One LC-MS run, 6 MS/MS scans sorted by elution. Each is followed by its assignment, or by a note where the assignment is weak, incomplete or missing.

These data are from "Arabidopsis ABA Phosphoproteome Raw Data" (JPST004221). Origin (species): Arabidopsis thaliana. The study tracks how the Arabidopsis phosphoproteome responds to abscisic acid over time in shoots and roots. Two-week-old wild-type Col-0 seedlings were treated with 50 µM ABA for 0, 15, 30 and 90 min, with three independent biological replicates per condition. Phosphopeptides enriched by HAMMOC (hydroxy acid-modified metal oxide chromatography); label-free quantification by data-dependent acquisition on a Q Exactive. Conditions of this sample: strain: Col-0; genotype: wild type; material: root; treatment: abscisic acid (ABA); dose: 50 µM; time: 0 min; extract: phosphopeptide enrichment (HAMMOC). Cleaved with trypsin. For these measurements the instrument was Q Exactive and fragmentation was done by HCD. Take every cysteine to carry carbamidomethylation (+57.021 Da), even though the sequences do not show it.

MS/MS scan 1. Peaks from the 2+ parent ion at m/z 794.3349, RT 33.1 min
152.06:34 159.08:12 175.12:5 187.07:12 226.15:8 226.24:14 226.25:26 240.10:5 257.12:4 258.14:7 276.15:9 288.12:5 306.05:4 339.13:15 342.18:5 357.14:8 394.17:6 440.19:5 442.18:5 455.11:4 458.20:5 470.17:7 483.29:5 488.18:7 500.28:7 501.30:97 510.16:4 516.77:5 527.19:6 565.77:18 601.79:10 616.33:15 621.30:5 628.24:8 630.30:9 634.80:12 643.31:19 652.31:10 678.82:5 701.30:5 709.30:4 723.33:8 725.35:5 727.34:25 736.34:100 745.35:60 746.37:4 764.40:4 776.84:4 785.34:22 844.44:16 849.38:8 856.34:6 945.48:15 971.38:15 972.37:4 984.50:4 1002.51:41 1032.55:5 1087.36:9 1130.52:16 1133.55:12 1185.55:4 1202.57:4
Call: DATS[Phospho]MGTVEDPKEK
Reliability: 0.99
Modified residues: phosphorylation on S4; Calculated monoisotopic mass: 1586.6535 Da; Intensity explained: 47%
Annotated peaks: 276.15 y(2); 501.30 y(4); 616.33 y(5); 844.44 y(7); 945.48 y(8); 1002.51 y(9); 1133.55 y(10); 701.30 y(12)^2+; 187.07 b(2); 288.12 b(3); 455.11 b(4); 1087.36 b(10); 258.14 y(2)-H2O; 483.29 y(4)-H2O; 984.50 y(9)-H2O; 1202.57 y(11)-H3PO4; 601.79 y(11)-H3PO4^2+; 652.31 y(12)-H3PO4^2+; 357.14 b(4)-H3PO4; 488.18 b(5)-H3PO4; 159.08 a(2); 745.35 p-H3PO4^2+; 785.34 p-H2O^2+; 226.15 PK internal

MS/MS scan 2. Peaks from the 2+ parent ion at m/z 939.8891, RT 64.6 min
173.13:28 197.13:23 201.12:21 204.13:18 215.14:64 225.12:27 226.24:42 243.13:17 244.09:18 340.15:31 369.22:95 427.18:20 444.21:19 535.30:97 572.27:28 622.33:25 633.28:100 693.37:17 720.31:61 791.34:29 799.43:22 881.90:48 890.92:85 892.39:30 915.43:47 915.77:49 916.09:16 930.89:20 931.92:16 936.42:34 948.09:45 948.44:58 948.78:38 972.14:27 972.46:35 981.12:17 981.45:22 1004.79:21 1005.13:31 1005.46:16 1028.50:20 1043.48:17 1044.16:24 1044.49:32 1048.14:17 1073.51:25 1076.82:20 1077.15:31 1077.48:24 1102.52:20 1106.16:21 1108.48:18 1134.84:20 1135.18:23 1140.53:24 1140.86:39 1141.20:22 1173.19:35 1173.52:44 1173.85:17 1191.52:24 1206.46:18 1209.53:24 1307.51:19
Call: SLDQQTS[Phospho]FTASPS[Phospho]PPR
Reliability: 0.95
Modified residues: phosphorylation on S7 and phosphorylation on S13; Calculated monoisotopic mass: 1877.7598 Da; Intensity explained: 33%
Annotated peaks: 369.22 y(3); 633.28 y(5); 720.31 y(6); 791.34 y(7); 892.39 y(8); 1206.46 y(10); 1307.51 y(11); 201.12 b(2); 444.21 b(4); 572.27 b(5); 535.30 y(5)-H3PO4; 622.33 y(6)-H3PO4; 693.37 y(7)-H3PO4; 1108.48 y(10)-H3PO4; 1209.53 y(11)-H3PO4; 427.18 b(4)-NH3; 173.13 a(2); 930.89 p-H2O^2+

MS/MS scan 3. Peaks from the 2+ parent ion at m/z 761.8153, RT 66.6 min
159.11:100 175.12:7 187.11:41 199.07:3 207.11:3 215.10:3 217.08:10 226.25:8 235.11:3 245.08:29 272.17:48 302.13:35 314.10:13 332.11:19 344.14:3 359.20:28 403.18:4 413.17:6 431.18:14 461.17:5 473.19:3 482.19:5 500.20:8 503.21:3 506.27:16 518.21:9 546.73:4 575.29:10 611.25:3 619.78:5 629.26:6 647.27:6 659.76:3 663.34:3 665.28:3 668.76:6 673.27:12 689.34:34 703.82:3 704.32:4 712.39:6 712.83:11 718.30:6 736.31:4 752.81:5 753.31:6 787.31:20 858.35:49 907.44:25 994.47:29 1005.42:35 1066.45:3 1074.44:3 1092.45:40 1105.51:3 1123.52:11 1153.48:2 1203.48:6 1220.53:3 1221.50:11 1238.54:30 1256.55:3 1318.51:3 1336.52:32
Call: SVDESFANS[Phospho]FSPR
Reliability: 0.98
Modified residues: phosphorylation on S9; Calculated monoisotopic mass: 1521.6137 Da; Intensity explained: 94%
Annotated peaks: 175.12 y(1); 272.17 y(2); 359.20 y(3); 506.27 y(4); 673.27 y(5); 787.31 y(6); 858.35 y(7); 1005.42 y(8); 503.21 y(8)^2+; 1092.45 y(9); 546.73 y(9)^2+; 1221.50 y(10); 611.25 y(10)^2+; 1336.52 y(11); 668.76 y(11)^2+; 718.30 y(12)^2+; 187.11 b(2); 302.13 b(3); 431.18 b(4); 518.21 b(5); 665.28 b(6); 736.31 b(7); 575.29 y(5)-H3PO4; 689.34 y(6)-H3PO4; 907.44 y(8)-H3PO4; 994.47 y(9)-H3PO4; 1074.44 y(9)-H2O; 1123.52 y(10)-H3PO4; 1203.48 y(10)-H2O; 1238.54 y(11)-H3PO4; 1318.51 y(11)-H2O; 619.78 y(11)-H3PO4^2+; 659.76 y(11)-H2O^2+; 413.17 b(4)-H2O; 500.20 b(5)-H2O; 647.27 b(6)-H2O; 1066.45 b(10)-H3PO4; 1153.48 b(11)-H3PO4; 159.11 a(2); 403.18 a(4); 712.83 p-H3PO4^2+; 752.81 p-H2O^2+; 753.31 p-NH3^2+; 199.07 ES-H2O internal; 207.11 SF-CO internal; 215.10 VD internal; 217.08 ES internal; 235.11 SF internal; 245.08 DE internal; 314.10 DES-H2O internal; 332.11 DES internal; 344.14 VDE internal

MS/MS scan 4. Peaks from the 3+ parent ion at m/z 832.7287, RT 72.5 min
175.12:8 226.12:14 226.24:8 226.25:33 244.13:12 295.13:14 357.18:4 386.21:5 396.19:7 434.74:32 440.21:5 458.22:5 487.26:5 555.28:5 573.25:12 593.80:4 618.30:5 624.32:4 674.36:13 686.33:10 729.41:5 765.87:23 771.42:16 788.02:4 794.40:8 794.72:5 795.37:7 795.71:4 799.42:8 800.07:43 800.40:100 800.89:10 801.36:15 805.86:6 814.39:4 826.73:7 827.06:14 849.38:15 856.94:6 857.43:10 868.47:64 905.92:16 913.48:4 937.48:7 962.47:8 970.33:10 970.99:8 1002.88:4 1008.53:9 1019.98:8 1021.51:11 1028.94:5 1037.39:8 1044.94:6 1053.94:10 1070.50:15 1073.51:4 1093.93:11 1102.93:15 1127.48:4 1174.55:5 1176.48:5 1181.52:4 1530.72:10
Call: [Acetyl]-ADKTDIISSSSDKAS[Phospho]PPPPSAFR
Reliability: 0.98
Modified residues: acetylation on the N-terminus and phosphorylation on S15; Calculated monoisotopic mass: 2495.1581 Da; Intensity explained: 67%
Annotated peaks: 175.12 y(1); 674.36 y(6); 771.42 y(7); 386.21 y(7)^2+; 868.47 y(8); 434.74 y(8)^2+; 805.86 y(15)^2+; 849.38 y(16)^2+; 905.92 y(17)^2+; 962.47 y(18)^2+; 1019.98 y(19)^2+; 1070.50 y(20)^2+; 357.18 b(3); 458.22 b(4); 573.25 b(5); 686.33 b(6); 799.42 b(7); 937.48 y(9)-H3PO4; 1008.53 y(10)-H3PO4; 856.94 y(17)-H3PO4^2+; 913.48 y(18)-H3PO4^2+; 970.99 y(19)-H3PO4^2+; 1021.51 y(20)-H3PO4^2+; 440.21 b(4)-H2O; 1530.72 b(15)-H3PO4; 765.87 b(15)-H3PO4^2+; 814.39 b(16)-H3PO4^2+; 800.07 p-H3PO4^3+; 826.73 p-H2O^3+; 827.06 p-NH3^3+; 244.13 DK internal; 800.40 p-H3PO4^3+ isotope; 857.43 y(17)-H3PO4^2+ isotope

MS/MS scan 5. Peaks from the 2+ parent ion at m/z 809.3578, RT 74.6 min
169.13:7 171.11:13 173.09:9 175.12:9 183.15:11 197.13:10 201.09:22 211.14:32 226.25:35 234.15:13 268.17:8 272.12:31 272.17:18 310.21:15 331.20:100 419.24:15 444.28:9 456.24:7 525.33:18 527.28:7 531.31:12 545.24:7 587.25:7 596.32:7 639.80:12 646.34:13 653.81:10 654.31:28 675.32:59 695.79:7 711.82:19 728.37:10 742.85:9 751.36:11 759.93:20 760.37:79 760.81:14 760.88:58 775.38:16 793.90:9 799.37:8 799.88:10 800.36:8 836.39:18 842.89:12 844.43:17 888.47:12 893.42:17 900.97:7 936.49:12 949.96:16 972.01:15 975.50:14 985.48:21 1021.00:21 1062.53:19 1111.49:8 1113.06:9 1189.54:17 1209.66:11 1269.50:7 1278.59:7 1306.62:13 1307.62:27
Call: GLAS[Phospho]M[Oxidation]SSLEDSLPSK
Reliability: 0.98
Modified residues: phosphorylation on S4 and oxidation on M5; Calculated monoisotopic mass: 1616.7005 Da; Intensity explained: 36%
Annotated peaks: 234.15 y(2); 331.20 y(3); 444.28 y(4); 531.31 y(5); 646.34 y(6); 775.38 y(7); 888.47 y(8); 975.50 y(9); 1062.53 y(10); 171.11 b(2); 1278.59 y(12)-H3PO4; 639.80 y(12)-H3PO4^2+; 675.32 y(13)-H3PO4^2+; 545.24 b(6)-H3PO4; 1189.54 b(12)-H3PO4; 1269.50 b(12)-H2O; 760.37 p-H3PO4^2+

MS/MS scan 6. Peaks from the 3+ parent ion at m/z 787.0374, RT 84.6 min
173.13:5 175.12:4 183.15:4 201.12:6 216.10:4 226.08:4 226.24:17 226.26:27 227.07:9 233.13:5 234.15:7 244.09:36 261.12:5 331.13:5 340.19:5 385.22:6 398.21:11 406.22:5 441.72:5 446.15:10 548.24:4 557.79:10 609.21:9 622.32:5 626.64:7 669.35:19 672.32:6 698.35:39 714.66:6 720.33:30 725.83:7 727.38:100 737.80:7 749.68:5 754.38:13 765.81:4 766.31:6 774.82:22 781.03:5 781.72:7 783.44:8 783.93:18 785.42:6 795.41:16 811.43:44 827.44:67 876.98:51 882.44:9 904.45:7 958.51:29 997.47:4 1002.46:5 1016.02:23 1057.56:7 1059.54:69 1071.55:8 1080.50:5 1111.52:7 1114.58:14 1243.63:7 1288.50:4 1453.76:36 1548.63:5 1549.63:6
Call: LSPSS[Phospho]PLATSNLNDSPLSDHAR
Reliability: 0.55
Competing matches: LSPS[Phospho]SPLATSNLNDSPLSDHAR (confidence 0.20); LS[Phospho]PSSPLATSNLNDSPLSDHAR (confidence 0.10)
Annotated peaks for the first candidate: 175.12 y(1); 698.35 y(6); 795.41 y(7); 398.21 y(7)^2+; 882.44 y(8); 441.72 y(8)^2+; 997.47 y(9); 1111.52 y(10); 904.45 y(17)^2+; 720.33 y(20)^3+; 201.12 b(2); 173.13 a(2); 754.38 p-H3PO4^3+; 781.03 p-H2O^3+
Probable co-eluting peptide: DQSDYVSIPIEGPYKPPHYR, charge 3, m/z 787.72; its peaks: 244.09 b(2); 331.13 b(3); 446.15 b(4); 609.21 b(5); 669.35 y(5); 1057.56 y(8); 1114.58 y(9); 1243.63 y(10); 1453.76 y(12)